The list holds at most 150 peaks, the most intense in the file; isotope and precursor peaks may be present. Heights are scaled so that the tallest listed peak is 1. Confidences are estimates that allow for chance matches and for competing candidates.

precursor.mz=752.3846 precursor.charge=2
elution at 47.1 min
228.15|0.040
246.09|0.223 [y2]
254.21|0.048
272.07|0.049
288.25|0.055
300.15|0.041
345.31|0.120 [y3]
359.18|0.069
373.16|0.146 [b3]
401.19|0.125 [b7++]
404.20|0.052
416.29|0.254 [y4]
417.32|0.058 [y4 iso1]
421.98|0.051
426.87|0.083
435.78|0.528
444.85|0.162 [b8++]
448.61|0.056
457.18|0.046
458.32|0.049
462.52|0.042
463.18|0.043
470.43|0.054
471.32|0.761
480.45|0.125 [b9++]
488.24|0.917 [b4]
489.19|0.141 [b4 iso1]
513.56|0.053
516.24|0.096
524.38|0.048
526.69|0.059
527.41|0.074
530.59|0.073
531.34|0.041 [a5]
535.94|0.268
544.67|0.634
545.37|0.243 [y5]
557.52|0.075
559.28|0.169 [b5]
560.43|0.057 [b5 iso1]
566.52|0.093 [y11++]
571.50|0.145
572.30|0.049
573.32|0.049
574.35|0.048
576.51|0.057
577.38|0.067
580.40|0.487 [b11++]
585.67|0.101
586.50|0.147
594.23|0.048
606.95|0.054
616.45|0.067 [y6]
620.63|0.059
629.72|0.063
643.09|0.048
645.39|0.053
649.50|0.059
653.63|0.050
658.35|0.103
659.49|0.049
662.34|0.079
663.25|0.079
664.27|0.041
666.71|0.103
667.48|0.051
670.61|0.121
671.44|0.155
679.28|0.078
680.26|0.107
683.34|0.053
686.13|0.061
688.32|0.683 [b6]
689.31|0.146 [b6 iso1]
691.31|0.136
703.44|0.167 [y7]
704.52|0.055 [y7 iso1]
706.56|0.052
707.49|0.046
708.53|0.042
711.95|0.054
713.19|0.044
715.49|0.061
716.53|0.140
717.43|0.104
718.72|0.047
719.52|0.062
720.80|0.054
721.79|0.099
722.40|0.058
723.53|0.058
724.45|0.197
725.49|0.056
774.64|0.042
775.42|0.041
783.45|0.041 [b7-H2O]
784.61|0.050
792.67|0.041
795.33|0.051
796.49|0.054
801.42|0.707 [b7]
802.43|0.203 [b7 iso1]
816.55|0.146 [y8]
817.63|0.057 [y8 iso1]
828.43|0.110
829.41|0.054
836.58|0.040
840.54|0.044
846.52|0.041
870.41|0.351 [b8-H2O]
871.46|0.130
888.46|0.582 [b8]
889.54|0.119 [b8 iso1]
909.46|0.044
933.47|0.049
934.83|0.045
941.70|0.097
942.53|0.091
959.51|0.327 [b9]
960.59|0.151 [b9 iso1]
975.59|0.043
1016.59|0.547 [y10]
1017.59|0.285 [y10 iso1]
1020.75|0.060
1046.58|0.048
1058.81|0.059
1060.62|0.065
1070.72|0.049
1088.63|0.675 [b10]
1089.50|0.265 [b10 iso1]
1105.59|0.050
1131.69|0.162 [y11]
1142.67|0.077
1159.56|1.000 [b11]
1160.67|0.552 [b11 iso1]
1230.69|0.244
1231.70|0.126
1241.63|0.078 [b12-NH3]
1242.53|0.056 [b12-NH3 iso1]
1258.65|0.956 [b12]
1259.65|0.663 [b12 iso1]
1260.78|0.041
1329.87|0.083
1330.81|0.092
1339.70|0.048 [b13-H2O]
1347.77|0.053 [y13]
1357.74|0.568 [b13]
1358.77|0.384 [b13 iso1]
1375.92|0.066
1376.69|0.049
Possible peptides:
1. RSEDAELSAEAVVK	high
Modifications: none
Monoisotopic mass: 1502.7577 Da
Mass error: -2.0 ppm
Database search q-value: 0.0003
Protein's organism: Mesomycoplasma hyopneumoniae
Neutral mass: 1502.755 Da
Residues whose order the peaks leave open: S2-E3

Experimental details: Species listed for the study: Mesomycoplasma hyopneumoniae 232 and Mycoplasma feriruminatoris. Experimental condition: strain: 232; material: cells; medium: Hayflick medium without glucose with 0.5% sodium pyruvate; time: 48 h growth. Enzyme: trypsin. Instrument: LTQ Orbitrap Velos; fragmentation: CID. Fragment masses are of low resolution, good to about 0.5 m/z.